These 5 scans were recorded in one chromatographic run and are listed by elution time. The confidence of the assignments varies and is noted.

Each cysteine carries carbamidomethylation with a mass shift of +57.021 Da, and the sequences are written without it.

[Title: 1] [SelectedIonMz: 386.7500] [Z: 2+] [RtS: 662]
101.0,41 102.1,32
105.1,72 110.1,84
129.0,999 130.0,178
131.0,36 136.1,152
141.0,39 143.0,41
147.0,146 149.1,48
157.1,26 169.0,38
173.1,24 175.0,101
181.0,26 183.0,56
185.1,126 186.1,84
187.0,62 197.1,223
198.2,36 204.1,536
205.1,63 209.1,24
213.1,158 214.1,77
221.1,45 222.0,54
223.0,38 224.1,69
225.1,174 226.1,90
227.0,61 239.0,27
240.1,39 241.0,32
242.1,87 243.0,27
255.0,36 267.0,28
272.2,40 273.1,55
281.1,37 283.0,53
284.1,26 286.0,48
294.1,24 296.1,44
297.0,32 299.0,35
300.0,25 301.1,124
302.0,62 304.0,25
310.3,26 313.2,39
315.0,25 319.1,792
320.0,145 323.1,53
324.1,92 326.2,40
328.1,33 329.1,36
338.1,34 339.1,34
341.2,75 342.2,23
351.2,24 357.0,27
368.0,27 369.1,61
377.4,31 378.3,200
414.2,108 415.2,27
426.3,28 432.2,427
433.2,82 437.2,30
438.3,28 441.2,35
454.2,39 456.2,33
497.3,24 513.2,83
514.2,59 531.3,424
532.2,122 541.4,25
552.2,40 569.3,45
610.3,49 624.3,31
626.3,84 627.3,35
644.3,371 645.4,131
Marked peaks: {"a1": 101.0, "y1-H2O": 129.0, "y1": 147.0, "b2-H2O": 224.1, "b2-NH3": 225.1, "b2": 242.1, "b3-H2O": 323.1, "b3-NH3": 324.1, "b3": 341.2, "y4-H2O": 414.2, "y4": 432.2, "y4 iso1": 433.2, "y5-H2O": 513.2, "y5": 531.3, "y5 iso1": 532.2, "b6": 626.3, "y6": 644.3, "y6 iso1": 645.4}
Top candidate: KLVPSTK
ID confidence: more likely than not
Other possibilities: KILDVGK - less likely

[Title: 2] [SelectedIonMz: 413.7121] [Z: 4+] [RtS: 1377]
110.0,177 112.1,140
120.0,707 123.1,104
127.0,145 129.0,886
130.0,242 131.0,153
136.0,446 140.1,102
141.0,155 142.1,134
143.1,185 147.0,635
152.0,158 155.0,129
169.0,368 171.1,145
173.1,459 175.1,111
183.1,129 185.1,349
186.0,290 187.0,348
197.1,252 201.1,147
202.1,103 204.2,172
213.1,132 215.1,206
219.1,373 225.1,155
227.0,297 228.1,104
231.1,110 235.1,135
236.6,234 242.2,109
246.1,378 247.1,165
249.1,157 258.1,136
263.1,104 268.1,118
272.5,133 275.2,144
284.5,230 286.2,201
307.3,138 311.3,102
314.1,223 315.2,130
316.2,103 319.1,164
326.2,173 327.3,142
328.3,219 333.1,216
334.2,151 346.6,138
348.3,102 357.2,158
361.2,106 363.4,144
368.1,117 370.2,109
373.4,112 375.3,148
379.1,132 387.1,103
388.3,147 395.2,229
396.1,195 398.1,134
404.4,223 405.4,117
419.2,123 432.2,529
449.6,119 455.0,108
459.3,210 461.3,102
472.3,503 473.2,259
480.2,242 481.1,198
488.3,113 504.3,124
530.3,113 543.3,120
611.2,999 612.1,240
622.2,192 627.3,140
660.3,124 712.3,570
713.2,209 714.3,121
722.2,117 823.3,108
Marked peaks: {"immonium H": 110.0, "immonium F": 120.0, "y1-H2O": 129.0, "y1": 147.0, "b2-NH3": 169.0, "y2": 246.1, "b3": 333.1, "b4": 432.2, "y4": 472.3, "y10++": 611.2, "y11++": 660.3, "y7": 823.3}
Top candidate: GQFVMEHHTLPEVK
ID confidence: almost certain
Precursor error: +0.3 ppm
Intensity explained: 27%
Cleavages seen: 6 of 13
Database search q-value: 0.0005

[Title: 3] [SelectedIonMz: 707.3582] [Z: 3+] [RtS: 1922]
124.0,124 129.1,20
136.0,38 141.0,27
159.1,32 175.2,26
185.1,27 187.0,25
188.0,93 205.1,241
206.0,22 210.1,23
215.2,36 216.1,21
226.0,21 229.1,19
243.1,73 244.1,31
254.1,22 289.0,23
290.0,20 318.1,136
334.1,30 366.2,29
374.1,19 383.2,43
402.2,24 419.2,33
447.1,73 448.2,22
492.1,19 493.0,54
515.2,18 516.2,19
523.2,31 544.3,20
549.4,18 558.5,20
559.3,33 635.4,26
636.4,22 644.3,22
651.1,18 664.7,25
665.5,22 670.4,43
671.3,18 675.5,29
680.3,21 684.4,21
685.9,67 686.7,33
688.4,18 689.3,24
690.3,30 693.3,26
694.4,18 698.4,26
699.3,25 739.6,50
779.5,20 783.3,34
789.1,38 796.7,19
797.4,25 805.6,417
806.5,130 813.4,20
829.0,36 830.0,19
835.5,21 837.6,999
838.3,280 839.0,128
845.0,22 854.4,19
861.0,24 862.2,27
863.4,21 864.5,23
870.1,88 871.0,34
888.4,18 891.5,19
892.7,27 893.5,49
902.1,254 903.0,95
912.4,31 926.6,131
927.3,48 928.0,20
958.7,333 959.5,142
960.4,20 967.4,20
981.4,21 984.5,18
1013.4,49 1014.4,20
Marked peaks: {"immonium Y": 136.0, "b2-H2O": 187.0, "b2-NH3": 188.0, "b2": 205.1, "b3": 318.1, "b4": 447.1, "y5": 523.2, "y6": 670.4, "y6 iso1": 671.3, "y12++": 675.5, "y14++": 789.1, "y15++": 837.6, "y16++": 902.1, "b8": 927.3, "y17++": 958.7}
Top candidate: GM(+15.99)LEPVQRPDVVLM(+15.99)GAGYR
ID confidence: almost certain
Precursor error: -1.3 ppm
Intensity explained: 40%
Cleavages seen: 8 of 18
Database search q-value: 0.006

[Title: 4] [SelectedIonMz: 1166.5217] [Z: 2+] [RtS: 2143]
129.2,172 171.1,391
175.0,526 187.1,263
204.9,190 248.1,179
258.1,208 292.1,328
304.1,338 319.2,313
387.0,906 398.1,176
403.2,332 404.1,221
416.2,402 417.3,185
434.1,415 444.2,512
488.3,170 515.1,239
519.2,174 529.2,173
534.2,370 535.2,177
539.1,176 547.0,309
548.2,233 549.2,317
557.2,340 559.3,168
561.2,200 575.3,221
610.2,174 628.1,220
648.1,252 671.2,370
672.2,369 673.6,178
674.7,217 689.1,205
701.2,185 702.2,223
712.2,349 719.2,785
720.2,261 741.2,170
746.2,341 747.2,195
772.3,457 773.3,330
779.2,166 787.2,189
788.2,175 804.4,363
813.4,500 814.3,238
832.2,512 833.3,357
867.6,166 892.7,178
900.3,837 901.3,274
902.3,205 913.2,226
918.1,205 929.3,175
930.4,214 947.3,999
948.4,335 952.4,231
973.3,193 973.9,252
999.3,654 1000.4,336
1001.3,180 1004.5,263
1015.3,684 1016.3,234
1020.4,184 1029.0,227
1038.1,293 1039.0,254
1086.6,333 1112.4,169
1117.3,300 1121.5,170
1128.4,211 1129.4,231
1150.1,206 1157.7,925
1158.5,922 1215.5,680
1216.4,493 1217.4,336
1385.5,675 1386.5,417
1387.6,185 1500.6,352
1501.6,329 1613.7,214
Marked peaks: {"y1": 175.0, "b2": 258.1, "y2": 304.1, "b3": 387.0, "y3": 403.2, "y4": 534.2, "y4 iso1": 535.2, "b4": 547.0, "b5": 648.1, "y5": 671.2, "b6-H2O": 701.2, "b6": 719.2, "b6 iso1": 720.2, "y6": 772.3, "b7": 832.2, "y7": 900.3, "y7 iso1": 901.3, "b8-H2O": 929.3, "b8": 947.3, "b8 iso1": 948.4, "y8": 1015.3, "y8 iso1": 1016.3, "y18-H2O++": 1029.0, "y18++": 1038.1, "y19++": 1086.6, "b10": 1117.3, "y9": 1128.4, "prec-H2O++": 1157.7, "y10": 1215.5, "y10 iso1": 1216.4, "y12": 1385.5, "y12 iso1": 1386.5, "y13": 1500.6, "y13 iso1": 1501.6, "y14": 1613.7}
Top candidate: CPECTAIDGLSLDQTHMVER
ID confidence: almost certain
Precursor error: -0.2 ppm
Intensity explained: 47%
Cleavages seen: 18 of 19
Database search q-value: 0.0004

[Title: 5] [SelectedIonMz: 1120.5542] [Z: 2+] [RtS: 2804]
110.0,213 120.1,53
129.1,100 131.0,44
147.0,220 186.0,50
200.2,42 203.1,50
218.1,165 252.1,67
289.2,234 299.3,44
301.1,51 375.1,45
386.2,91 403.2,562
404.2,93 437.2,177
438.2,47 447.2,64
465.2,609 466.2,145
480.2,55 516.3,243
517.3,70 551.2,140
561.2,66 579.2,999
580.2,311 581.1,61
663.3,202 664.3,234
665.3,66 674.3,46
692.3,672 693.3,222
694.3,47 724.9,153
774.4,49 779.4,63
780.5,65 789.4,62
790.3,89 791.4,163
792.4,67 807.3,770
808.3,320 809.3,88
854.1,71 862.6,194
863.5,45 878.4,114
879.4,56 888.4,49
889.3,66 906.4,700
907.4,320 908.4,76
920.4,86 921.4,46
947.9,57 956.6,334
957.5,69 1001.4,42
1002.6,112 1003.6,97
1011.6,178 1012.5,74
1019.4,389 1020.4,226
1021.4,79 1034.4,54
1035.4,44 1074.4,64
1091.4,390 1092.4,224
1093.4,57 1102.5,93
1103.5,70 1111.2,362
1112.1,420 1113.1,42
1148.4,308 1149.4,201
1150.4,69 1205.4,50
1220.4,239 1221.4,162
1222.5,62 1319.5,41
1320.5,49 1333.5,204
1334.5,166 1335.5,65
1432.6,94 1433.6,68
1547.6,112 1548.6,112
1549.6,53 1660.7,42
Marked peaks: {"immonium F": 120.1, "b3": 301.1, "a5": 551.2, "b5-H2O": 561.2, "b5": 579.2, "b5 iso1": 580.2, "y5": 663.3, "a7": 779.4, "b7-H2O": 789.4, "b7-NH3": 790.3, "b7": 807.3, "b7 iso1": 808.3, "a8": 878.4, "b8-H2O": 888.4, "b8-NH3": 889.3, "b8": 906.4, "b8 iso1": 907.4, "b10-NH3": 1074.4, "b10": 1091.4, "b10 iso1": 1092.4, "prec-H2O++": 1111.2, "b11": 1148.4, "b11 iso1": 1149.4, "b12": 1205.4}
Top candidate: QDGMFDLVANGGASLTLVFER
ID confidence: highly likely
Precursor error: -0.2 ppm
Intensity explained: 38%
Cleavages seen: 8 of 20
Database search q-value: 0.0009

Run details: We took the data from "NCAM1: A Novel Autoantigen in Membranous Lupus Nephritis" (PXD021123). The sample was prepared from Homo sapiens. Proteins were cut into peptides with trypsin. Recorded on Orbitrap Fusion Lumos. Expect fragment mass errors of up to 0.5 m/z.